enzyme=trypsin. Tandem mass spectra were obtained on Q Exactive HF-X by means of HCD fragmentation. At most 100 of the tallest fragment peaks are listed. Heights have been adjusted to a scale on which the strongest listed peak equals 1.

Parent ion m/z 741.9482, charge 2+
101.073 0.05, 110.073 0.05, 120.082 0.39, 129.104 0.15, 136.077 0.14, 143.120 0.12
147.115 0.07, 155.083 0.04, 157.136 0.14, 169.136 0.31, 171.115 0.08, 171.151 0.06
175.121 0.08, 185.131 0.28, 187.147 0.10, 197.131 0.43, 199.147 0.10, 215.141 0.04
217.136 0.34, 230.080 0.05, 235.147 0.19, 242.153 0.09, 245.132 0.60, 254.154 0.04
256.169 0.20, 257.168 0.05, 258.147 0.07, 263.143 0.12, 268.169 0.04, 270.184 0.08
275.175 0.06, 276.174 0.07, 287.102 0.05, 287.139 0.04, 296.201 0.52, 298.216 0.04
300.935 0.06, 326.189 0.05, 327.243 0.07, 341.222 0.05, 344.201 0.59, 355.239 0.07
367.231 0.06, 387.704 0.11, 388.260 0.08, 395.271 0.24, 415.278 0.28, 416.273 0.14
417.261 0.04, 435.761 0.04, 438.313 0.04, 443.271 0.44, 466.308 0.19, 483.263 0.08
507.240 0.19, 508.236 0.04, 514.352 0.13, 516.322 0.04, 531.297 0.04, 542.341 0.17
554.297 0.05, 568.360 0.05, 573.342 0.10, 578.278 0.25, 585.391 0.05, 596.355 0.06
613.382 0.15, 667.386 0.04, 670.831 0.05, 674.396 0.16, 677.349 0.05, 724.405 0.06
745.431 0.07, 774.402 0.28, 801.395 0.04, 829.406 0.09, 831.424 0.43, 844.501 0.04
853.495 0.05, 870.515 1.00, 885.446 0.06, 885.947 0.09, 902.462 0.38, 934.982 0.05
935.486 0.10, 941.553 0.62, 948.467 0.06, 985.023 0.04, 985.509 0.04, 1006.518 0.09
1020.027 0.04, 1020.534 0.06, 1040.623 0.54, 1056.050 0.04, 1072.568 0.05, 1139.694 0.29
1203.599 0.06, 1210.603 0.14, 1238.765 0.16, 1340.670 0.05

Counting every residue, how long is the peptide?
The peptide is 14 residues long.

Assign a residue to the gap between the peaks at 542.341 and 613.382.
The gap amounts to 71.041; the matching residue is alanine (A) at residue mass 71.037.

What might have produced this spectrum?
#1 FPVVVAPVTGQLQK, confident, 99%

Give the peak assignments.
101.073 (imm Q), 120.082 (imm F), 129.104 (y1-H2O+), 143.120 (internal VA-CO), 147.115 (y1+), 169.136 (internal PV-CO), 171.115 (internal VA), 171.151 (internal VV-CO), 197.131 (internal PV), 199.147 (internal VV), 217.136 (a2+), 242.153 (internal QL), 245.132 (b2+), 258.147 (y2-NH3+), 268.169 (internal VAP), 270.184 (internal VVA), 275.175 (y2+), 287.139 (internal TGQ), 296.201 (internal PVV), 298.216 (internal VVV), 326.189 (b3-H2O+), 344.201 (b3+), 388.260 (y3+), 395.271 (internal PVVV), 415.278 (a4+), 435.761 (y8++), 443.271 (b4+), 466.308 (internal PVVVA), 483.263 (internal PVTGQ), 516.322 (y4+), 542.341 (b5+), 573.342 (y5+), 613.382 (b6+), 674.396 (y6+), 853.495 (y8-NH3+), 870.515 (y8+), 941.553 (y9+), 1040.623 (y10+), 1139.694 (y11+), 1238.765 (y12+)
Probable co-eluting peptide: IAAVVLSTQHDEDVTLDQLR/3 at m/z 741.74, with 175.121 (y1+), 185.131 (b2+), 256.169 (b3+), 355.239 (b4+), 531.297 (y4+), 745.431 (y6+), 844.501 (y7+), 1203.599 (y10+), 1340.670 (y11+)